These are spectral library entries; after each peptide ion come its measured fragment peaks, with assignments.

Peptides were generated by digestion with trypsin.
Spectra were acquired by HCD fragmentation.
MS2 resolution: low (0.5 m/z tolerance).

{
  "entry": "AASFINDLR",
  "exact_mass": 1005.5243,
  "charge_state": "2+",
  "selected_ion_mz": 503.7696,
  "mzs": [115.11, 120.15, 130.16, 136.13, 143.09, 144.13, 145.19, 159.17, 171.16, 173.28, 175.16, 182.10, 183.16, 185.07, 199.15, 207.17, 212.12, 230.22, 232.26, 233.25, 235.20, 239.13, 242.09, 271.18, 287.62, 288.34, 298.30, 303.31, 316.09, 322.36, 330.16, 331.21, 357.29, 359.20, 367.13, 368.18, 385.24, 403.34, 415.29, 432.61, 459.45, 461.20, 462.20, 485.29, 486.29, 500.39, 517.38, 518.30, 537.56, 621.22, 622.30, 630.45, 631.44, 635.40, 777.58, 778.46, 807.35, 808.42, 846.60, 862.45, 863.48, 864.58, 865.51, 935.61],
  "intensities": [44, 23, 6, 9, 48, 31, 8, 14, 14, 7, 24, 5, 6, 6, 8, 44, 10, 24, 13, 10, 16, 6, 6, 6, 7, 88, 10, 6, 7, 6, 6, 12, 7, 10, 6, 9, 8, 14, 8, 6, 9, 8, 6, 9, 7, 10, 82, 16, 6, 18, 7, 100, 14, 8, 38, 6, 7, 6, 7, 13, 8, 99, 15, 8],
  "ann": ["a(2)", "immonium F", "", "", "b(2)", "", "", "", "", "", "y(1)", "", "", "", "", "", "b(3)-H2O", "b(3)", "", "", "", "", "", "y(2)-NH3", "", "y(2)", "", "", "", "", "", "", "", "b(4)-H2O", "", "", "y(3)-H2O", "y(3)", "", "", "y(8)-H2O²⁺", "", "", "", "", "y(4)-NH3", "y(4)", "y(4) iso1", "", "", "", "y(5)", "y(5) iso1", "", "y(6)", "y(6) iso1", "", "", "y(7)-H2O", "", "", "y(7)", "y(7) iso1", "y(8)"]
}
Confidence: near certain